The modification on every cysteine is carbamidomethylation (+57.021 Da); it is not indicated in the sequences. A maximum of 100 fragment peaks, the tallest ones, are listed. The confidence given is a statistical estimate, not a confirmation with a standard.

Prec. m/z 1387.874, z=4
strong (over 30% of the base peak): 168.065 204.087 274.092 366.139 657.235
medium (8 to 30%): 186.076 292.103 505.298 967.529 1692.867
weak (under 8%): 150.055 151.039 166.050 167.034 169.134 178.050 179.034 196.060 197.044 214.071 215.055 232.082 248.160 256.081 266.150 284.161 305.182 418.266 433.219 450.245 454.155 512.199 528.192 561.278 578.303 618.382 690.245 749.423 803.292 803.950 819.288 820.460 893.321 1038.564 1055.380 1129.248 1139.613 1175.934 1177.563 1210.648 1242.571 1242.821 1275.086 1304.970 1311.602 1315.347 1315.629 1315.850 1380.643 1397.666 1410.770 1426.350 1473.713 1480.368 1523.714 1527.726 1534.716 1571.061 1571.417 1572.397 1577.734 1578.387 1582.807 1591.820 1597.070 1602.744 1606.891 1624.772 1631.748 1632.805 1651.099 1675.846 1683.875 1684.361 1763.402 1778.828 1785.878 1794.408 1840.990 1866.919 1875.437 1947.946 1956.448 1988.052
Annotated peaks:
168.065  ox HexNAc-2H2O
186.076  ox HexNAc-H2O
204.087  ox HexNAc
248.160  y2
266.150  int SPV-H2O
274.092  ox NeuAc-H2O
284.161  int SPV
292.103  ox NeuAc
305.182  y3
366.139  ox HexHexNAc
418.266  y4
433.219  b4-NH3
450.245  b4
505.298  y5
528.192  ox Hex2HexNAc
561.278  b5-NH3
578.303  b5
618.382  y6
657.235  ox HexHexNAcNeuAc
749.423  y7
803.950  y16²⁺
820.460  y8
967.529  y9
1038.564  y10
1139.613  y11
1177.563  b11-NH3
1210.648  y12
1410.770  y14
1606.891  y16
1692.867  Y1²⁺
1794.408  Y2²⁺
1840.990  y18
1875.437  Y3²⁺
1956.448  Y4²⁺
1988.052  y19
Match: QLAHQSNSTNIFFSPVSIATAFAMLSLGTK, glycosylated (about 2367 Da of glycan, composition uncertain), highly likely, 90%
Neutral mass: 5547.467 Da

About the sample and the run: The sample: material: plasma. Peptides were generated by digestion with trypsin. Fragmentation: HCD.